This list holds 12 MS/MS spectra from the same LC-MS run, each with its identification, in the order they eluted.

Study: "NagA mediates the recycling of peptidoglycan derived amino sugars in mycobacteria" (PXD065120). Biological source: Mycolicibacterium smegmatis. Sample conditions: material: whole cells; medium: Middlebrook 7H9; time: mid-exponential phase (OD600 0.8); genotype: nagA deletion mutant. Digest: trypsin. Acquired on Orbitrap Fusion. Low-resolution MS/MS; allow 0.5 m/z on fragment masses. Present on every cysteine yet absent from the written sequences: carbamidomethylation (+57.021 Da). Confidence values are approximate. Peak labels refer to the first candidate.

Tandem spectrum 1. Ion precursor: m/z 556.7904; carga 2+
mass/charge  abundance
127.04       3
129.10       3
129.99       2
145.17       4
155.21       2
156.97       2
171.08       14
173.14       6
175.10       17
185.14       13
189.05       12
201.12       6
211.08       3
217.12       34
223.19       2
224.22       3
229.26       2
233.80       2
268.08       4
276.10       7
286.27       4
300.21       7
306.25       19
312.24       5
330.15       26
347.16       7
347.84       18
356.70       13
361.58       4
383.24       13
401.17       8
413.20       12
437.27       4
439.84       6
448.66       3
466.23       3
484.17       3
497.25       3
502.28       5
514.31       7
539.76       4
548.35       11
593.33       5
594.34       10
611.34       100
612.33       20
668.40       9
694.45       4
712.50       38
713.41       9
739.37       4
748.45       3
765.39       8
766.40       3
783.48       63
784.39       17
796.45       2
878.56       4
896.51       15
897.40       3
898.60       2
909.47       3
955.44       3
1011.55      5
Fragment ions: {"175.10": "y1", "276.10": "y2", "413.20": "y3", "514.31": "y4", "611.34": "y5", "306.25": "y5 2+", "712.50": "y6", "356.70": "y6 2+", "783.48": "y7", "896.51": "y8", "1011.55": "y9", "217.12": "b2", "330.15": "b3", "401.17": "b4", "502.28": "b5", "593.33": "y5-H2O", "594.34": "y5-NH3", "694.45": "y6-H2O", "347.84": "y6-H2O 2+", "765.39": "y7-H2O", "878.56": "y8-H2O", "312.24": "b3-H2O", "383.24": "b4-H2O", "484.17": "b5-H2O", "189.05": "a2", "612.33": "y5 M+1", "713.41": "y6 M+1", "784.39": "y7 M+1", "897.40": "y8 M+1"}
First choice: TDIATPTHTR
Assignment confidence: 99%
Calculated monoisotopic mass: 1111.5622 Da
Matched intensity: 76%

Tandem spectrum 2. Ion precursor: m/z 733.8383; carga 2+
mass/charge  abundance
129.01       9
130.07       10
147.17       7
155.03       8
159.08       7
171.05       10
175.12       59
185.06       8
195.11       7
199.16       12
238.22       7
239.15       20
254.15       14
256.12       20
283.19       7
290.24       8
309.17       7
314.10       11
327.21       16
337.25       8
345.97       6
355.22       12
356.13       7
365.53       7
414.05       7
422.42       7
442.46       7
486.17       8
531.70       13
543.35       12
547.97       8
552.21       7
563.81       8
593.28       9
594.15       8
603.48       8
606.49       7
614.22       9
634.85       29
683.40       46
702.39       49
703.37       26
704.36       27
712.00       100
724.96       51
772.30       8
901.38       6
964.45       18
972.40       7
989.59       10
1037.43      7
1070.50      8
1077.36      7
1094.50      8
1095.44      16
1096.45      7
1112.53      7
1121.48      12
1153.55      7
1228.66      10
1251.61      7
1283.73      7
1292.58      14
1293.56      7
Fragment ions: {"175.12": "y1", "290.24": "y2", "593.28": "y4", "1112.53": "y9", "606.49": "y10 2+", "634.85": "y11 2+", "683.40": "y12 2+", "199.16": "b2", "256.12": "b3", "355.22": "b4", "486.17": "b5", "543.35": "b6", "1292.58": "b12", "704.36": "y5-H2O", "964.45": "y8-NH3", "1094.50": "y9-H2O", "1095.44": "y9-NH3", "1251.61": "y11-NH3", "238.22": "b3-H2O", "239.15": "b3-NH3", "337.25": "b4-H2O", "171.05": "a2", "327.21": "a4", "724.96": "precursor-H2O 2+", "1096.45": "y9-NH3 M+1", "1293.56": "b12 M+1"}
First choice: TPGVMGSDEFRDR
Assignment confidence: 99%
Calculated monoisotopic mass: 1465.6620 Da
Matched intensity: 49%

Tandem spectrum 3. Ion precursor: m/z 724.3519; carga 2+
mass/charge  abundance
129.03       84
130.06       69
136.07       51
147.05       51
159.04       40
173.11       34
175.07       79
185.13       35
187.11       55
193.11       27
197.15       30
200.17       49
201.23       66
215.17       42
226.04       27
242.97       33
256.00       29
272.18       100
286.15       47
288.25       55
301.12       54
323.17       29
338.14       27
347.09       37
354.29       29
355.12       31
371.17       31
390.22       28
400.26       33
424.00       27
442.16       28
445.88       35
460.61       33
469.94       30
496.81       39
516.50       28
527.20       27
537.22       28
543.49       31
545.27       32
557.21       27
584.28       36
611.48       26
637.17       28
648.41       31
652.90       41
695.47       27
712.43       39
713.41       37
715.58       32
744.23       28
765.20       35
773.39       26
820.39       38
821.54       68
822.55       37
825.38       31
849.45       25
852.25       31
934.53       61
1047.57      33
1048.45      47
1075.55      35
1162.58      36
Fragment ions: {"147.05": "y1", "390.22": "y3", "527.20": "y4", "584.28": "y5", "712.43": "y6", "825.38": "y7", "1075.55": "y9", "1162.58": "y10", "187.11": "b2", "286.15": "b3", "442.16": "b5-H2O", "715.58": "precursor-H2O 2+", "136.07": "Y immonium"}
First choice: ADVSSYLQGHGWK
Assignment confidence: 99%
Calculated monoisotopic mass: 1446.6892 Da
Matched intensity: 20%

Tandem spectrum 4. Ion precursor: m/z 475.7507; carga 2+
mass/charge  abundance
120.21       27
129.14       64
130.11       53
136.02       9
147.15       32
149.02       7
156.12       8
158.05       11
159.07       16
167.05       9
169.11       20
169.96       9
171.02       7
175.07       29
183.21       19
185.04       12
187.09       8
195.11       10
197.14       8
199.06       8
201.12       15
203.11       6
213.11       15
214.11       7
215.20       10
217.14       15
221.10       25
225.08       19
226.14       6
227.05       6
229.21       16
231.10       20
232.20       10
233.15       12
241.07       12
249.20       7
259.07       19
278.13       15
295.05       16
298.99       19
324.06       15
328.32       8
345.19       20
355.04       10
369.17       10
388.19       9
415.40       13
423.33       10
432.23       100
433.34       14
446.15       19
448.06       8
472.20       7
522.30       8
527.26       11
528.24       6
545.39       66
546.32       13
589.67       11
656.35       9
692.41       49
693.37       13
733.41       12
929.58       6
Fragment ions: {"175.07": "y1", "345.19": "y3", "432.23": "y4", "545.39": "y5", "692.41": "y6", "259.07": "b2", "158.05": "y1-NH3", "241.07": "b2-H2O", "388.19": "b3-H2O", "231.10": "a2", "120.21": "F immonium", "433.34": "y4 M+1", "546.32": "y5 M+1", "693.37": "y6 M+1"}
First choice: EEFLSGLR
Assignment confidence: 98%
Calculated monoisotopic mass: 949.4869 Da
Matched intensity: 37%

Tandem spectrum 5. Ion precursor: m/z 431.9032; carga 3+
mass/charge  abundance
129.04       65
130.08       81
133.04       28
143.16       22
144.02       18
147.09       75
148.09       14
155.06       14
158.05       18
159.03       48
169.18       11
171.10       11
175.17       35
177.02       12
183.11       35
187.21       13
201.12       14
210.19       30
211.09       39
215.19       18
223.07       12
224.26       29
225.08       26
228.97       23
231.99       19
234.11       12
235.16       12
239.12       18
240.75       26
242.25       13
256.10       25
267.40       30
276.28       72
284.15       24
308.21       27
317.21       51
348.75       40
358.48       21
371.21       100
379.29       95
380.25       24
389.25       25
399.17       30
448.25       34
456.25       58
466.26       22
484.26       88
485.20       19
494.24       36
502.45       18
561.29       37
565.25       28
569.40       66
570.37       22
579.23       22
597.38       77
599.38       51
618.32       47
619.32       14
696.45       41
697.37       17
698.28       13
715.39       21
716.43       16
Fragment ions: {"147.09": "y1", "317.21": "y3", "618.32": "y5", "715.39": "y6", "358.48": "y6 2+", "129.04": "b2", "379.29": "b4", "466.26": "b5", "579.23": "b6", "448.25": "b5-H2O", "242.25": "b3 or y2-H2O", "159.03": "W immonium", "380.25": "b4 M+1", "619.32": "y5 M+1"}
First choice: AGLHSLPWDGLK
Assignment confidence: 99%
Calculated monoisotopic mass: 1292.6877 Da
Matched intensity: 26%

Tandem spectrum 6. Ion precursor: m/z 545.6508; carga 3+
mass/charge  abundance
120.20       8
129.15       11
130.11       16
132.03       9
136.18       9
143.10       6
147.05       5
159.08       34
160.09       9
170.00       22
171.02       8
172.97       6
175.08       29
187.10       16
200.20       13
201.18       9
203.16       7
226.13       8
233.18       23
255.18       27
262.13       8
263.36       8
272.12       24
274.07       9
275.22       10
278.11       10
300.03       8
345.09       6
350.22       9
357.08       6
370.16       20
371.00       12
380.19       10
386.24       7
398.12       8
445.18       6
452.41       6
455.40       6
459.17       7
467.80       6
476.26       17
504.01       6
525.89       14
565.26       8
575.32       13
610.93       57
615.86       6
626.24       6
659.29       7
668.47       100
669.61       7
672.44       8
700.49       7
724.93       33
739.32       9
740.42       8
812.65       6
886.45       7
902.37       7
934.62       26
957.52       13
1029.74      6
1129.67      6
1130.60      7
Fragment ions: {"175.08": "y1", "739.32": "y6", "476.26": "y8 2+", "525.89": "y9 2+", "610.93": "y11 2+", "668.47": "y12 2+", "724.93": "y13 2+", "300.03": "b2", "615.86": "b11-H2O 2+", "272.12": "a2", "370.16": "y3-NH3 or y6 2+", "575.32": "b10 2+ or y10 2+", "159.08": "W immonium"}
First choice: WLDAVVPDRPVVLR
Assignment confidence: 99%
Calculated monoisotopic mass: 1633.9304 Da
Matched intensity: 43%

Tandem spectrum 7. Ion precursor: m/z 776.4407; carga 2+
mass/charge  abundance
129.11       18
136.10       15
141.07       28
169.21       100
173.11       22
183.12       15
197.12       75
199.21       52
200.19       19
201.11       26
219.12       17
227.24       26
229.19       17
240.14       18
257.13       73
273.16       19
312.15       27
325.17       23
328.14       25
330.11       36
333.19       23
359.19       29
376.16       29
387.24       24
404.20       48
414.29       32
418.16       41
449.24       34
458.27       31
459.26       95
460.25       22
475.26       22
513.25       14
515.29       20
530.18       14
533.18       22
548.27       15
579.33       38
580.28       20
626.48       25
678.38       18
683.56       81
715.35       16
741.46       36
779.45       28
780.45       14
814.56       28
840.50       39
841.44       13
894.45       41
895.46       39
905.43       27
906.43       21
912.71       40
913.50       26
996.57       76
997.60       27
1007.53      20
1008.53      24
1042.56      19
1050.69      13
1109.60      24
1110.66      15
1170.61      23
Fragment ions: {"414.29": "y4", "513.25": "y5", "626.48": "y6", "741.46": "y7", "840.50": "y8", "996.57": "y10", "1109.60": "y11", "201.11": "b2", "330.11": "b3", "229.19": "y2-NH3", "183.12": "b2-H2O", "312.15": "b3-H2O", "173.11": "a2", "841.44": "y8 M+1", "997.60": "y10 M+1", "1110.66": "y11 M+1"}
First choice: EAELLGVVDIVPAAR
Assignment confidence: 90%
Calculated monoisotopic mass: 1550.8668 Da
Matched intensity: 23%

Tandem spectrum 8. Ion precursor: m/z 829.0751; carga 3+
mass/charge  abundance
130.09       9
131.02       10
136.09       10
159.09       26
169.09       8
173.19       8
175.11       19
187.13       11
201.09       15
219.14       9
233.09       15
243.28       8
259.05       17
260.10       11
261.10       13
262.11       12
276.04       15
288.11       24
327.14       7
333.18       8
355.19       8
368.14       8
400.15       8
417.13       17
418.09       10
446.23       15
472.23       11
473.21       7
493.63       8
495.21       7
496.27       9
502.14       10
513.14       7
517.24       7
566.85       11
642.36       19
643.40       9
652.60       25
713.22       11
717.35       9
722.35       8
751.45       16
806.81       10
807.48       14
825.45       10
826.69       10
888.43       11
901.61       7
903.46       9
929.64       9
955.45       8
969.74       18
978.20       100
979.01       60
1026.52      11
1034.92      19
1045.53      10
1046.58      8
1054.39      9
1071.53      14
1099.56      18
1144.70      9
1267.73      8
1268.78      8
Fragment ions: {"175.11": "y1", "446.23": "y4", "517.24": "y5", "717.35": "y7", "903.46": "y8", "1071.53": "y10", "513.14": "b5", "978.20": "y18-H2O 2+", "495.21": "b5-H2O", "496.27": "b5-NH3", "722.35": "b7-H2O", "825.45": "a8", "159.09": "W immonium"}
First choice: VGLENVQLGFDNQPAWEAAAEAR
Assignment confidence: 90%
Calculated monoisotopic mass: 2484.2034 Da
Matched intensity: 27%

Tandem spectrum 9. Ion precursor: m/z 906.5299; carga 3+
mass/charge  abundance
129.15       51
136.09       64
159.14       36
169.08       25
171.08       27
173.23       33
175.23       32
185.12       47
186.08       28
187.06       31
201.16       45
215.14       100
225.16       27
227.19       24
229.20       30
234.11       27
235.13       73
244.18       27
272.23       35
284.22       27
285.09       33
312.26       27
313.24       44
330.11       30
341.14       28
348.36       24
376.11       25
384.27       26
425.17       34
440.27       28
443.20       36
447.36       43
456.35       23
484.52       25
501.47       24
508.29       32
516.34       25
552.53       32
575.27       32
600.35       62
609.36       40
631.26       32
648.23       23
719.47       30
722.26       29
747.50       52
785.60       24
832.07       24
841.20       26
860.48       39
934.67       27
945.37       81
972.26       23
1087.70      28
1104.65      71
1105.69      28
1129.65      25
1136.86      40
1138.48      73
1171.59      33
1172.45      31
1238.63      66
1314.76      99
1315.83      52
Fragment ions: {"175.23": "y1", "600.35": "y5", "747.50": "y6", "860.48": "y7", "1104.65": "y9", "609.36": "y10 2+", "1314.76": "y11", "722.26": "y12 2+", "552.53": "y14 3+", "945.37": "y16 2+", "1087.70": "y19 2+", "1138.48": "y20 2+", "1238.63": "y22 2+", "330.11": "b3", "443.20": "b4", "225.16": "b2-H2O", "215.14": "a2", "516.34": "a5", "1129.65": "y20-NH3 2+ or y20-H2O 2+", "1105.69": "y9 M+1", "1315.83": "y11 M+1"}
First choice: ELSLTTLAPHLVKPLPFLFPLTNR
Assignment confidence: 99%
Calculated monoisotopic mass: 2716.5680 Da
Matched intensity: 42%

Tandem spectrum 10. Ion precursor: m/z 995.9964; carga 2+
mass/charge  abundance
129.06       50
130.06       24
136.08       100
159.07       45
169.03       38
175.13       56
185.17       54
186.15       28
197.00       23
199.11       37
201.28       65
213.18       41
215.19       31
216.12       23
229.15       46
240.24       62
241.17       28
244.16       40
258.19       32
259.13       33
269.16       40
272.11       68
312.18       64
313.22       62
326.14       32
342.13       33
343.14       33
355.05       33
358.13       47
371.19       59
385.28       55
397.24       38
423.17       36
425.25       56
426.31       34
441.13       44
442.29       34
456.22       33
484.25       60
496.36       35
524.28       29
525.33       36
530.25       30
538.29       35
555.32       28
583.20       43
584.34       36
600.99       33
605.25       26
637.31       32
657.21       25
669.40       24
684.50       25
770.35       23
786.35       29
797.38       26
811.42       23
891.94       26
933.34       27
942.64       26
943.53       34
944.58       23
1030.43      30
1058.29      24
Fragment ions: {"269.16": "y2", "397.24": "y3", "213.18": "b2", "385.28": "b4", "484.25": "b5", "684.50": "b7", "942.64": "b9", "185.17": "a2", "555.32": "a6", "136.08": "Y immonium"}
First choice: IVDGVVTEEPVDIVEQYS
Assignment confidence: 90%
Calculated monoisotopic mass: 1989.9783 Da
Matched intensity: 19%

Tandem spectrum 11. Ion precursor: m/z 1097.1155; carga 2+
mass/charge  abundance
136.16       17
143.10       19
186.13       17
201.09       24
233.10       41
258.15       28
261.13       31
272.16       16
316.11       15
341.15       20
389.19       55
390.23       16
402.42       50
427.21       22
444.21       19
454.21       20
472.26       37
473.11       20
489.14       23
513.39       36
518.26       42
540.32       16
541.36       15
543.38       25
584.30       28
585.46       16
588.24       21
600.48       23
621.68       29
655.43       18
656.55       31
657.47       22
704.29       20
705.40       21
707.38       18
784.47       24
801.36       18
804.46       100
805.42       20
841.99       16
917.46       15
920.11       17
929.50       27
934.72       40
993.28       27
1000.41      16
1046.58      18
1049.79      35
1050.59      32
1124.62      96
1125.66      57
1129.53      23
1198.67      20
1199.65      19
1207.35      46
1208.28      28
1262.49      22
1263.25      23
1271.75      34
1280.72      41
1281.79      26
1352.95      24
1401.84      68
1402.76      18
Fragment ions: {"489.14": "y5", "1124.62": "y12", "1280.72": "y14", "201.09": "b2", "472.26": "b5", "656.55": "b7", "341.15": "b4-H2O", "454.21": "b5-H2O", "444.21": "a5", "1125.66": "y12 M+1", "1281.79": "y14 M+1"}
First choice: LSSALLAADAGVPVLLAAAADAGR
Assignment confidence: 90%
Calculated monoisotopic mass: 2192.2165 Da
Matched intensity: 22%

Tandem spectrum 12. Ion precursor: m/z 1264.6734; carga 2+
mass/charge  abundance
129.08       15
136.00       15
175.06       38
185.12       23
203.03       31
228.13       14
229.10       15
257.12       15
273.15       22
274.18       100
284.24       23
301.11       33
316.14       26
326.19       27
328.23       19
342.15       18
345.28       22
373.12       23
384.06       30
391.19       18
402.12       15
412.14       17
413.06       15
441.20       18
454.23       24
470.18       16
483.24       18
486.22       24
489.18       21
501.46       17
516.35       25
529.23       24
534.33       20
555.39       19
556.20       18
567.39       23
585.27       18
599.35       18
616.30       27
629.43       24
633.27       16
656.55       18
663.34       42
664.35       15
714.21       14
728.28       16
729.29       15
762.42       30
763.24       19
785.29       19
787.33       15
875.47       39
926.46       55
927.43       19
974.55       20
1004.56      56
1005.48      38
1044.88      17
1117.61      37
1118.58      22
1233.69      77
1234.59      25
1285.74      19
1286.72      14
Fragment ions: {"175.06": "y1", "926.46": "y8", "1233.69": "y11", "301.11": "b2", "402.12": "b3", "616.30": "b5", "384.06": "b3-H2O", "483.24": "b4-H2O", "273.15": "a2", "927.43": "y8 M+1", "1234.59": "y11 M+1"}
First choice: NWTVDIPIDQLPPLPPLSDELR
Assignment confidence: 90%
Calculated monoisotopic mass: 2527.3322 Da
Matched intensity: 23%